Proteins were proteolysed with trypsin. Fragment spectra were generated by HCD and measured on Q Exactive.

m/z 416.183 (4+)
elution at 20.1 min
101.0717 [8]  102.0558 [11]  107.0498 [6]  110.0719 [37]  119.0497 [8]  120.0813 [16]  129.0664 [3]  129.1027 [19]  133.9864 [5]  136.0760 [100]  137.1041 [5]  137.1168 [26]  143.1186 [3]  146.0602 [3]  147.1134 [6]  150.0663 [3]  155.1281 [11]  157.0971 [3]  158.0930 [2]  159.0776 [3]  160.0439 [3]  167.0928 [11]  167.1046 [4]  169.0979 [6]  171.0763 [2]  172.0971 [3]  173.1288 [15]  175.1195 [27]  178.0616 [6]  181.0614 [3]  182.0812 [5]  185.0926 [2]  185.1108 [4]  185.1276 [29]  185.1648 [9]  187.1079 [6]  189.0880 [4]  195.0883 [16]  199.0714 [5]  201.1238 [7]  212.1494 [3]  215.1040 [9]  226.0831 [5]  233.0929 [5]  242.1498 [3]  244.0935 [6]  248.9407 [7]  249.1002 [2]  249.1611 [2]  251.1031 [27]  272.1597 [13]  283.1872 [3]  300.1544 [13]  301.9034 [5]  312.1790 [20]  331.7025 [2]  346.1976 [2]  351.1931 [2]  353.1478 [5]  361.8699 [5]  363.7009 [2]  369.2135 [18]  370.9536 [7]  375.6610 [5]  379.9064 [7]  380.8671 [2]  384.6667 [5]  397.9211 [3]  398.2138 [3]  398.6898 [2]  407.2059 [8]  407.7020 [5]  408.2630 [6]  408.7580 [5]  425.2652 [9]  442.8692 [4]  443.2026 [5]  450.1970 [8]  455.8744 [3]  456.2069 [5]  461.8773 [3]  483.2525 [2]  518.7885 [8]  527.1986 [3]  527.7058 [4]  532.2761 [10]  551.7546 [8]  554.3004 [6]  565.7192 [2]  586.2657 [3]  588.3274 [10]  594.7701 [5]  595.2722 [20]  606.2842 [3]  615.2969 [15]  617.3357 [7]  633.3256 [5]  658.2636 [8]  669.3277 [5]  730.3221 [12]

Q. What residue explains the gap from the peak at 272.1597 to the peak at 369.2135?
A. The spacing comes out at 97.0538. That corresponds to proline (P), residue mass 97.0528.

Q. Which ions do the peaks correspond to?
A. 185.1276 -> y1, 272.1597 -> y2, 369.2135 -> y3, 185.1108 -> y3^2, 532.2761 -> y4, 551.7546 -> y9^2, 595.2722 -> y10^2, 442.8692 -> y11^3, 461.8773 -> y12^3, 565.7192 -> b10^2, 456.2069 -> y7-NH3^2, 586.2657 -> y10-H2O^2, 251.1031 -> a2, 110.0719 -> imm(H), 136.0760 -> imm(Y), 443.2026 -> y11^3 isotope

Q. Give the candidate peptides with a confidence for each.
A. DYGHSSSR[Label:13C(6)15N(4)]DDYPSR[Label:13C(6)15N(4)] [0.99]